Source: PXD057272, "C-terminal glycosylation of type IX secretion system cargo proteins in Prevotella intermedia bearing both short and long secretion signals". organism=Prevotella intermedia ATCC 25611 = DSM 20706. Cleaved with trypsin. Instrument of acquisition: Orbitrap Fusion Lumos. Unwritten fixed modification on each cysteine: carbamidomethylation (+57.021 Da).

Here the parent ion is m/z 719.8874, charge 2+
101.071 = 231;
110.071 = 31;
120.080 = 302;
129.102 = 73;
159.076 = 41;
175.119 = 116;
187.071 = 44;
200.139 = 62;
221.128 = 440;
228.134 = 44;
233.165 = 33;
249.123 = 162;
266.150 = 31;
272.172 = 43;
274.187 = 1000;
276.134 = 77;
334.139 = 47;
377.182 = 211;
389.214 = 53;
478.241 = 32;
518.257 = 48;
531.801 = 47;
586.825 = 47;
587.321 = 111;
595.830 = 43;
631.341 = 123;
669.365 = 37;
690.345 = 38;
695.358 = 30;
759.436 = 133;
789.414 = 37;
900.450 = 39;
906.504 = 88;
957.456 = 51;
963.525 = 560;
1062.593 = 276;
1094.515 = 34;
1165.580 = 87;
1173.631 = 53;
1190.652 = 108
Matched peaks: 175.119 y(1) +R | 274.187 y(2) +V | 389.214 y(3) +D | 518.257 y(4) +E | 631.341 y(5) +L | 759.436 y(6) +K | 906.504 y(7) +F | 963.525 y(8) +G | 1062.593 y(9) +V | 531.801 y(9)²⁺ | 1190.652 y(10) +Q | 595.830 y(10)²⁺ | 669.365 y(11)²⁺ +F | 249.123 b(2) +TF | 377.182 b(3) +Q | 1165.580 b(10) | 1173.631 y(10)-NH3 | 586.825 y(10)-H2O²⁺ | 587.321 y(10)-NH3²⁺ | 221.128 a(2) | 200.139 int(QV-CO) | 228.134 int(QV) | 276.134 int(FQ) | 101.071 imm. Q | 120.080 imm. F
Top hit: TFQVGFKLEDVR
How sure: 99%
Modified residues: none | Elemental formula: C66H103N17O19 | Theoretical neutral mass: 1437.7616 Da | Precursor error: -0.9 ppm | Bond coverage: 11 of 11 | Source protein: Elongation factor P (efp, A0A2A6EID5) | Residues: 53-64 | Taxon: Prevotella intermedia | Observed mass: 1437.760 Da | Order not shown by the fragments: none